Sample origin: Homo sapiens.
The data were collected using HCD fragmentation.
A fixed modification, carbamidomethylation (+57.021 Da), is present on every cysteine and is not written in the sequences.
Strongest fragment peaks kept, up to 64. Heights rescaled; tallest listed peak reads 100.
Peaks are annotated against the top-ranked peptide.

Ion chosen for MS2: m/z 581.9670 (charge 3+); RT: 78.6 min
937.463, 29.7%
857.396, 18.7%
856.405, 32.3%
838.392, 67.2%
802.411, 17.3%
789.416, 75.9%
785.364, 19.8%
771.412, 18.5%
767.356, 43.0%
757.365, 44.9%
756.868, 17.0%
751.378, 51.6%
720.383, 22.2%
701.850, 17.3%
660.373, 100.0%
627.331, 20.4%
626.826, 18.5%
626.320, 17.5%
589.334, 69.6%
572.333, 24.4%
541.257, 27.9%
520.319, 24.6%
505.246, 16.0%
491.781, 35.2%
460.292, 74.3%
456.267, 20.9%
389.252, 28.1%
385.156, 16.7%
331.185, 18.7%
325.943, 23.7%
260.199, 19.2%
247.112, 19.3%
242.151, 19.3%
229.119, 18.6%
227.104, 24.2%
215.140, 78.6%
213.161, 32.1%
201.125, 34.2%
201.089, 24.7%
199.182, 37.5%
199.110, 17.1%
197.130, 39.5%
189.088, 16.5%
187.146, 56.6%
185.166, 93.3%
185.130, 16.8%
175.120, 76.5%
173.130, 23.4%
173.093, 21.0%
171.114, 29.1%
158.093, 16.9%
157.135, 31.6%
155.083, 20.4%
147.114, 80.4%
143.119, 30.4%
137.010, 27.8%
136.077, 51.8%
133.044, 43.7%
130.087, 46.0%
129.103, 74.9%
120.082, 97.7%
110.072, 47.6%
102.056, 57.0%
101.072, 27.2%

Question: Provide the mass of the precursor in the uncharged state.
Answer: A neutral mass of 1742.879 Da follows from (m/z − 1.00728) × 3.

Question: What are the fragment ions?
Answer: a1 at 102.056; imm(C(cam)) at 133.044; y1-NH3 at 158.093; y1 at 175.120; a2 at 215.140; b3-H2O at 385.156; y3 at 389.252; y4 at 460.292; b4-H2O at 541.257; y5 at 589.334; y6 at 660.373; y13++ at 751.378; b6-H2O at 767.356; y7-H2O at 771.412; b6 at 785.364; y7 at 789.416; b7-H2O at 838.392; b7 at 856.405; b8-H2O at 937.463

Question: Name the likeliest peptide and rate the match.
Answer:
#1 ELCRPEAVEAEATLR (prob. 0.99)

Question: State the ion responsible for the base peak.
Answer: The peak at m/z 660.373 is y6: the last 6 residues (AEATLR), charge 1+.

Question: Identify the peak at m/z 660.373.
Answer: The annotation at m/z 660.373 is y6, which stands for the last 6 residues (AEATLR), charge 1+.

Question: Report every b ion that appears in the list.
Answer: b6 and b7.